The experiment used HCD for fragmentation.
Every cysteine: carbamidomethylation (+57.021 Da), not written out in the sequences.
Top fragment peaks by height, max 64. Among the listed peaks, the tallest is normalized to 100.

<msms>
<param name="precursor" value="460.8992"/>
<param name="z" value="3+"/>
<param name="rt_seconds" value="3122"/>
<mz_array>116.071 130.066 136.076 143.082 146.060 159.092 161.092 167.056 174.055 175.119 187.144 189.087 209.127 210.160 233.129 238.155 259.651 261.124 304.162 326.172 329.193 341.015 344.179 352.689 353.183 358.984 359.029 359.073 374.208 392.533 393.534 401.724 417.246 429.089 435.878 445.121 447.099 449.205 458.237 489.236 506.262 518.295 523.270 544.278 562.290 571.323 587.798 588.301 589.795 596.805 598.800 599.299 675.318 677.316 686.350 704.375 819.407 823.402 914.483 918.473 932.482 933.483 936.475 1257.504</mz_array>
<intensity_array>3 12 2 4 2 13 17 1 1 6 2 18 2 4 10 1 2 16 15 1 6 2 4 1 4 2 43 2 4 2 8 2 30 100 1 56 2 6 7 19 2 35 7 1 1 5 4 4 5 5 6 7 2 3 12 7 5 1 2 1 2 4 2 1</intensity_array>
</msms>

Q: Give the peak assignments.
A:
175.119: y1
304.162: y2
417.246: y3
209.127: y3^2
518.295: y4
259.651: y4^2
704.375: y5
352.689: y5^2
819.407: y6
932.482: y7
596.805: y9^2
189.087: b2
449.205: b4
562.290: b5
677.316: b6
344.179: y5-17^2
914.483: y7-18
458.237: y7-17^2
587.798: y9-18^2
544.278: b5-18
161.092: a2
374.208: PYL internal
489.236: PYLD internal
675.318: PYLDW internal
136.076: Imm-Y
159.092: Imm-W
588.301: y9-18^2 M+1

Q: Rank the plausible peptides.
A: TSPYLDWTIER
Estimated confidence: very strong

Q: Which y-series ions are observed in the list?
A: y1, y2, y3, y4, y5, y6, y7 and y9.

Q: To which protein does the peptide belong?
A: BTB/POZ domain-containing protein KCTD3 (KCTD3, Q9Y597), residues 221 to 231.

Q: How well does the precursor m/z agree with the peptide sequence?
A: The theoretical value, m/z 460.8980, yields a relative error of +2.6 ppm.